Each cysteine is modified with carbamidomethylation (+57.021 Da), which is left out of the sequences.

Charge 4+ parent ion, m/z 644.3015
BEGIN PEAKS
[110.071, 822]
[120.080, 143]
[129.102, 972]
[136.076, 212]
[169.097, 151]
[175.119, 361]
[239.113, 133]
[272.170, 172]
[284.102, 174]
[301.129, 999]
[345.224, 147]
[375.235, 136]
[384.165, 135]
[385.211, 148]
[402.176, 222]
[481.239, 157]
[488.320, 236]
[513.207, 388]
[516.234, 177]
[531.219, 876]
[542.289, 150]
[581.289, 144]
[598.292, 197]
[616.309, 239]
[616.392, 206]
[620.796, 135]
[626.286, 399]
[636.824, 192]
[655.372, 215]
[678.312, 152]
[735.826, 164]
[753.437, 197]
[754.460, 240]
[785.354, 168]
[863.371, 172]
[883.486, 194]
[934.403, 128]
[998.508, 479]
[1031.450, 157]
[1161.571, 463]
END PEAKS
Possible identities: {"ADKDYHFKVDN[Deamidated]DENEHQLSLR": "80%", "ADKDYHFKVDNDEN[Deamidated]EHQLSLR": "10%"}
The fragments leave the site open.
Protein: Nucleophosmin (Npm1, Q61937)
Position in protein: 25-45
Fragment ions (first sequence): 110.071 [imm(H)]; 120.080 [imm(F)]; 136.076 [imm(Y)]; 175.119 [y1+]; 375.235 [y3+]; 488.320 [y4+]; 620.796 [y10++]; 678.312 [y11++]; 735.826 [y12++]; 753.437 [y6+]; 785.354 [y13++]

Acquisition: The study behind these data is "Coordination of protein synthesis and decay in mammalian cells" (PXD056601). This sample is of Mus musculus origin. Enzymatic digestion was performed using trypsin. Run on Orbitrap Exploris 480, fragmented with HCD.